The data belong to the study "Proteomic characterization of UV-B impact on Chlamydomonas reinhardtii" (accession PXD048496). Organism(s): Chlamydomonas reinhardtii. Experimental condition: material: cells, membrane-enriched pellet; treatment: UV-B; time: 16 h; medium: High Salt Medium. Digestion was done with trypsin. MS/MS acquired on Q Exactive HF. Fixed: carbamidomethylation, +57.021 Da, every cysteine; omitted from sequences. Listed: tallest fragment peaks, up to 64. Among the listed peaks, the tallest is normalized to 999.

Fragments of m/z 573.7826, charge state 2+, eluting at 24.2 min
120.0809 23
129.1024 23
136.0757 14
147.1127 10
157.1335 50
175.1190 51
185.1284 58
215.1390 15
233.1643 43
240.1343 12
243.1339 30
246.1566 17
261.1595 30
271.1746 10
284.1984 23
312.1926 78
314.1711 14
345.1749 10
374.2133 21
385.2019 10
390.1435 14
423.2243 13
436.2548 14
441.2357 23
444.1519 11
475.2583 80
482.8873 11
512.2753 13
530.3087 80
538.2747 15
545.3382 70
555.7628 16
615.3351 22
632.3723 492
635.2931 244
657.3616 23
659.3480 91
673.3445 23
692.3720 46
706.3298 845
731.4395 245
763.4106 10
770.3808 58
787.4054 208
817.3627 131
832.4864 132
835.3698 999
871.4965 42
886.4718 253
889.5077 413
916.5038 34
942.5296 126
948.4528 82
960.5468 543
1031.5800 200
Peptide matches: {"(+27.99)-VALEACTQAR": 0.85}
PTMs: formylation on the N-terminus; Calculated monoisotopic mass: 1145.5499 Da; Intensity explained: 45%; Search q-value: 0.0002; Protein: Ribulose bisphosphate carboxylase large chain (rbcL, P00877); Organism: Chlamydomonas reinhardtii; Precursor neutral mass: 1145.551 Da
Assigned peaks:
157.1335,int. AL-CO
175.1190,y1
185.1284,int. AL
215.1390,int. LE-CO
243.1339,int. LE
246.1566,y2
284.1984,a3
312.1926,b3
314.1711,int. ALE
374.2133,y3
390.1435,int. CTQ
423.2243,b4-H2O
441.2357,b4
475.2583,y4
512.2753,b5
635.2931,y5
706.3298,y6
817.3627,y7-H2O
835.3698,y7
948.4528,y8